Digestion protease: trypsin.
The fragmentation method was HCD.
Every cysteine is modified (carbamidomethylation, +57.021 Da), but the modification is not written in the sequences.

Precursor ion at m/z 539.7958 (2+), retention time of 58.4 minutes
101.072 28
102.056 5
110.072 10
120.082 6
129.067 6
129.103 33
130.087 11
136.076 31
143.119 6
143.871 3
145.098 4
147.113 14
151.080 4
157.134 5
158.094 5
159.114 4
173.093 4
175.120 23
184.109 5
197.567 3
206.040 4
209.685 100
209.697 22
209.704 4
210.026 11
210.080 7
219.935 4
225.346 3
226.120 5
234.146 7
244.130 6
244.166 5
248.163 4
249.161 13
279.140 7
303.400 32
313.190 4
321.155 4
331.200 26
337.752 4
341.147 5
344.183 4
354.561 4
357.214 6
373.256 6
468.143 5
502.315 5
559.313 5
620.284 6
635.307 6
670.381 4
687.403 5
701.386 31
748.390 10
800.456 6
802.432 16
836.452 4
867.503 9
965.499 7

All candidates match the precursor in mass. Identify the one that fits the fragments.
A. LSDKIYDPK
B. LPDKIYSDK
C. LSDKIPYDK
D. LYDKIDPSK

Final answer: D, LYDKIDPSK. b and y ions with a match: 3 for A, 2 for B, 2 for C and 8 for D.

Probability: 99%
Peaks accounted for:
* 147.113 = y1
* 234.146 = y2
* 331.200 = y3
* 559.313 = y5
* 687.403 = y6
* 802.432 = y7
* 965.499 = y8
* 748.390 = b6
* 129.103 = y1-H2O
* 130.087 = y1-NH3
* 313.190 = y3-H2O
* 670.381 = y6-NH3
* 249.161 = a2
* 357.214 = int DKI
* 136.076 = imm. Y